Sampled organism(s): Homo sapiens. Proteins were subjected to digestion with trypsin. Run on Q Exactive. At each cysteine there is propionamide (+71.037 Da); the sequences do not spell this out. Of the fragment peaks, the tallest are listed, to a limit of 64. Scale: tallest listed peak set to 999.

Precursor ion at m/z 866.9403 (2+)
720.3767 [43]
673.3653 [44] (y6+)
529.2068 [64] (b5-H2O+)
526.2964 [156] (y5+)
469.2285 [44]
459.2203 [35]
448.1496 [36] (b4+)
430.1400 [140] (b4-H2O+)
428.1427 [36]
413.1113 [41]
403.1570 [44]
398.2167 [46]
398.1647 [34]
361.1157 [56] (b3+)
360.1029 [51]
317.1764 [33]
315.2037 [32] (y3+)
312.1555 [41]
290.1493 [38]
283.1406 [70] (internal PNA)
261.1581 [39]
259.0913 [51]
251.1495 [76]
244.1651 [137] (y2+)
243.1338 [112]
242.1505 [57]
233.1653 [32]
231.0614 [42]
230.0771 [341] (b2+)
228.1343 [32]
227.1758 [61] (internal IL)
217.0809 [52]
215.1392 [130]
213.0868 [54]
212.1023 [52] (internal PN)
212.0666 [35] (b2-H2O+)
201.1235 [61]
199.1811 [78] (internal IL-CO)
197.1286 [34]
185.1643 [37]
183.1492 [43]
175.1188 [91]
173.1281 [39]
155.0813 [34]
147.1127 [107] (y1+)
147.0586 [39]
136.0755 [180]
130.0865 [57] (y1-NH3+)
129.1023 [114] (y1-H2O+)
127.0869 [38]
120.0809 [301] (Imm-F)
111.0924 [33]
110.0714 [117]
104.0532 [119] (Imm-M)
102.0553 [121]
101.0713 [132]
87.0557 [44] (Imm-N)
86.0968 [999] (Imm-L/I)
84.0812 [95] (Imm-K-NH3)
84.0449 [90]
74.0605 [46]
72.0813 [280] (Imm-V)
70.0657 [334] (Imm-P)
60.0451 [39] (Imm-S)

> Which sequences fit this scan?
DNMSVILICFPNAPK - confident, 99%

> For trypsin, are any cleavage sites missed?
The peptide contains none.

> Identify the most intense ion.
Peak at m/z 86.0968, assigned Imm-L/I: the immonium ion of leucine or isoleucine.

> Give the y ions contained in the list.
y1, y2, y3, y5 and y6.

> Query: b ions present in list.
b2, b3 and b4.